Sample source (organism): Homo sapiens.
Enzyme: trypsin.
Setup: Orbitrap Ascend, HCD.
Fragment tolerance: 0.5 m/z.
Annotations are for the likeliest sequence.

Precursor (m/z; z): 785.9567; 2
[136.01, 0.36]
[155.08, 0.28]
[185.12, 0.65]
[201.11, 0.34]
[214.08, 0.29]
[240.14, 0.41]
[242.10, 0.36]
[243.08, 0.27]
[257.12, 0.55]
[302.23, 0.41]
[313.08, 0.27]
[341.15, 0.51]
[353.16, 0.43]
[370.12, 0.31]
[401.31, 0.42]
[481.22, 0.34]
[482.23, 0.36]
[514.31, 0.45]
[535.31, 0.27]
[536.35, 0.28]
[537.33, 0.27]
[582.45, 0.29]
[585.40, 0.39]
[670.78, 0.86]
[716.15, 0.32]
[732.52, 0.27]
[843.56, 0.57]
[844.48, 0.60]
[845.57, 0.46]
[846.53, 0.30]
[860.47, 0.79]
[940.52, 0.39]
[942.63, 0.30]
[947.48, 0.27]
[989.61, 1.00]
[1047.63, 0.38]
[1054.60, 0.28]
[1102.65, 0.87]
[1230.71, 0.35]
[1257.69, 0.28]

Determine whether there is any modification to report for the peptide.
Yes (a heavy SILAC label on K14).

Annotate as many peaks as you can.
- y1, 155.08
- y2, 302.23
- y3, 401.31
- y4, 514.31
- y5, 585.40
- y6, 732.52
- y8, 860.47
- y9, 989.61
- y10, 1102.65
- y11, 1230.71
- b3, 341.15
- b5, 582.45
- a2, 185.12

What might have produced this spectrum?
VIQQLEGAFALVFK[+8.0142] (0.99)

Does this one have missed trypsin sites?
None present.